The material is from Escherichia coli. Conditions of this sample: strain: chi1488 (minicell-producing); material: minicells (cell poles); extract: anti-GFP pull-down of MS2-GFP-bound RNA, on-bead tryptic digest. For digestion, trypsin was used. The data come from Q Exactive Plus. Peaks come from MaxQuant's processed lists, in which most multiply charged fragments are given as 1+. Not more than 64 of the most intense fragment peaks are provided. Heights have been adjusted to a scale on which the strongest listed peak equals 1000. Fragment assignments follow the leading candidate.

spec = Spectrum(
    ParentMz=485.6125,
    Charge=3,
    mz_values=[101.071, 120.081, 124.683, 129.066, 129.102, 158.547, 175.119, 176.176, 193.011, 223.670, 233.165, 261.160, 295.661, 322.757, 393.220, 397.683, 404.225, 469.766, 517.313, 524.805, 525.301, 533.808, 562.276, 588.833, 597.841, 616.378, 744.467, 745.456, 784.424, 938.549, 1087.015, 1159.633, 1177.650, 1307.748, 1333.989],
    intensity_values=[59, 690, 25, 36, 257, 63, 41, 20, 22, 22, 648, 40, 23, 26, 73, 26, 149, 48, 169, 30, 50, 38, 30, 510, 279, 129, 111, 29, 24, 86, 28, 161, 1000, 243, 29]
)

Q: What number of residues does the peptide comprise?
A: Residue count: 13.

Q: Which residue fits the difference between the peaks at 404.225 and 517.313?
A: A difference of 113.088 is observed; it matches leucine or isoleucine (L/I), residue mass 113.084.

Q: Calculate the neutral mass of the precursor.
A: The neutral mass is 1453.816 Da, from (m/z − 1.00728) × 3.

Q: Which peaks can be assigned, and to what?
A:
  175.119 y1
  404.225 y4
  517.313 y5
  616.378 y6
  744.467 y7
  938.549 y9
  533.808 y10²⁺
  597.841 y11²⁺
  1307.748 y12
  261.160 b2
  469.766 b8²⁺
  524.805 y10-H2O²⁺
  525.301 y10-NH3²⁺
  1177.650 y11-NH3
  588.833 y11-H2O²⁺
  233.165 a2
  101.071 Q immonium
  120.081 F immonium

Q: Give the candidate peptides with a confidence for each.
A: FIQQGHKVIATGR
ID confidence: 0.99